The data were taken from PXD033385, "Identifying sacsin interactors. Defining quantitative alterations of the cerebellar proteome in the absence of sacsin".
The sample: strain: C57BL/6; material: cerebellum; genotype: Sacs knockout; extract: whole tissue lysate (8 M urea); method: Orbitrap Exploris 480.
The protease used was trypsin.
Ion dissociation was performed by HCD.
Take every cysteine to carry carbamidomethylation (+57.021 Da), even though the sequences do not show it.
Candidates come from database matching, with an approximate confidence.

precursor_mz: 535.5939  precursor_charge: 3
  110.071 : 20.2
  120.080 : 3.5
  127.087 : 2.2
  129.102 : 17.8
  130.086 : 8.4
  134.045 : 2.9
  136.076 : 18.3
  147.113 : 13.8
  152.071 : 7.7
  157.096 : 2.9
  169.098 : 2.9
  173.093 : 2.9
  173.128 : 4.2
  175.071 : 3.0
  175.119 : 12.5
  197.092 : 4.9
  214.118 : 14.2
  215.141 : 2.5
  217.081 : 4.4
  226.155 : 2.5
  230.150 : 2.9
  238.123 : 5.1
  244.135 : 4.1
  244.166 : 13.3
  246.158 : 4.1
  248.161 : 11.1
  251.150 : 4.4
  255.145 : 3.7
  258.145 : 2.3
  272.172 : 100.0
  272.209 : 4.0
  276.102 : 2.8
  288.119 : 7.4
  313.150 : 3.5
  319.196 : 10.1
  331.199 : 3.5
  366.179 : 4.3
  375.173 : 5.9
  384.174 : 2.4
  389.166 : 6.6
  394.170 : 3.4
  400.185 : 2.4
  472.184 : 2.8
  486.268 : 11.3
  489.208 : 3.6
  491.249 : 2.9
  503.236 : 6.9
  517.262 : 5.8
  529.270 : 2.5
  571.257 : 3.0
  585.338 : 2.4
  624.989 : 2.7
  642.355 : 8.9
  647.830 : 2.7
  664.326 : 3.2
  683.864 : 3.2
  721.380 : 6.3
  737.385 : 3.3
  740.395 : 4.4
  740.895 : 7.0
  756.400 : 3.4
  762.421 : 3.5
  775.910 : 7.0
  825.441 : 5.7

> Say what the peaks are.
y2 (272.172) | b2 (214.118) | y1 (175.119) | y4 (486.268) | y6 (642.355) | internal-MSGV (375.173) | b2-NH3 (197.092) | y2-NH3 (255.145) | b5 (489.208) | y7 (756.400) | b6-NH3 (571.257) | internal-MSG (276.102) | b5-NH3 (472.184) | y5 (585.338)

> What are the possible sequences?
VNMSGVSSSNGVVDPR
Posterior probability: 99%

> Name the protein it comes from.
Ubiquitin-conjugating enzyme E2 variant 1 (Ube2v1, Q9CZY3, Mus musculus), residues 88 to 103; the same sequence is also encoded elsewhere (other genes: 1).

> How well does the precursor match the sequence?
From the calculated m/z, 535.5947, an error of -1.6 ppm follows.

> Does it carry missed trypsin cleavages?
There are none.